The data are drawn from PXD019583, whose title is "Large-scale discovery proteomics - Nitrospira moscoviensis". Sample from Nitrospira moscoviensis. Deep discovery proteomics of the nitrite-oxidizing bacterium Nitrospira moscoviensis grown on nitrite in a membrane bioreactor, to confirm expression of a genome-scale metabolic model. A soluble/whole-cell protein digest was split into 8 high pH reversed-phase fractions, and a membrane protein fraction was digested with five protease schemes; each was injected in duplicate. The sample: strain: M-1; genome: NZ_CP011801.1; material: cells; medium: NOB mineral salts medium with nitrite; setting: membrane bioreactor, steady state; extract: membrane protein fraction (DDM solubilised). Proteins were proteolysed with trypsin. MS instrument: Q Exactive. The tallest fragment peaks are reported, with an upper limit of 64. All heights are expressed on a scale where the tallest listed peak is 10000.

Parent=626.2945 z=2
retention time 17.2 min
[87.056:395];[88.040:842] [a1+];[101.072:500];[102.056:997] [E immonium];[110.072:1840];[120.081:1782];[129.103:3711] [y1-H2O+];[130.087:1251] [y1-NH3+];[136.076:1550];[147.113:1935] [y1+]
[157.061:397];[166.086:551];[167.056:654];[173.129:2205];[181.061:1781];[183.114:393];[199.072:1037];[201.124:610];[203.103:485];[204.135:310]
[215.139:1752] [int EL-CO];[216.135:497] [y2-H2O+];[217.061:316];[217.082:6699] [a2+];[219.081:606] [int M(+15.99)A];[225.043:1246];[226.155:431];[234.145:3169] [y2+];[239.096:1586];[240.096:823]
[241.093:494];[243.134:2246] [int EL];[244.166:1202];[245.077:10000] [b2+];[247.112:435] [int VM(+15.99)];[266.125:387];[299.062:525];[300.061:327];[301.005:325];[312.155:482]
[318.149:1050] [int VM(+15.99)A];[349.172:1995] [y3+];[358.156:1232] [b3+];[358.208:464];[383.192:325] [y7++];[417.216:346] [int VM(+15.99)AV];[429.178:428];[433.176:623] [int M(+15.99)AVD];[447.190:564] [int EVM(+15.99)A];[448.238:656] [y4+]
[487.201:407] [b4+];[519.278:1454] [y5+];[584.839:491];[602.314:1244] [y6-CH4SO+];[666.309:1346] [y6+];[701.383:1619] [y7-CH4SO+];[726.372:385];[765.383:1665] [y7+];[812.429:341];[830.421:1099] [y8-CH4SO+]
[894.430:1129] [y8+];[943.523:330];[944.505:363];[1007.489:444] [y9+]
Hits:
- DELEVM(+15.99)AVDSK, 99%
Modified residues: oxidation on M6
Formula: C51H86N12O22S
Monoisotopic mass: 1250.5700 Da
Mass error: +3.5 ppm
Intensity explained: 67%
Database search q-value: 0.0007
From protein: ATP-citrate lyase, beta subunit (aclB, A0A0K2G827)
Order not fixed by the main ion series: D1-E2